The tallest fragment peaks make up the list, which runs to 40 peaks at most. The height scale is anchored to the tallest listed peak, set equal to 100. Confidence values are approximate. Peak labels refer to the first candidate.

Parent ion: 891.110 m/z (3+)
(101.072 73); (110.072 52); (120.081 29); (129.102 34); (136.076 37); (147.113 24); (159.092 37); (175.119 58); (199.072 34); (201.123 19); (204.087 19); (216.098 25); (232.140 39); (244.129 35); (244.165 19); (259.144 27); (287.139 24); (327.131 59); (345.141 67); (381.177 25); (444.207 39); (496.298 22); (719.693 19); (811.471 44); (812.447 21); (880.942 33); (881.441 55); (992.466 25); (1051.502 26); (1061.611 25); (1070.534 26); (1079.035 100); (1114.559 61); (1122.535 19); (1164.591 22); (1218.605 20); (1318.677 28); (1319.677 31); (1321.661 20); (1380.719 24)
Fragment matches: imm Q 101.072, imm H 110.072, imm F 120.081, y1 175.119, b2-H2O 199.072, b3-H2O 327.131, b3 345.141, b4 444.207, y4 496.298, y7 811.471, y15++ 880.942, y15++ isotope 881.441, y9 1061.611, y19-NH3++ 1070.534, y19++ 1079.035, y20++ 1114.559, y12 1380.719
Matches:
  DTQVAPEGIHQDGFDHIAMIAIHR 90%
Modifications: none
Formula: C116H179N35O36S
Calculated monoisotopic mass: 2670.2973 Da
Bonds covered: 9 of 23
Precursor neutral mass: 2670.308 Da
Order not fixed by the main ion series: D1-Q3, P6-I9, H10-D12, G13-D15, H16-I17, A18-I20, A21-H23

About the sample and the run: Proteins were cut into peptides with trypsin. Acquired on Q Exactive.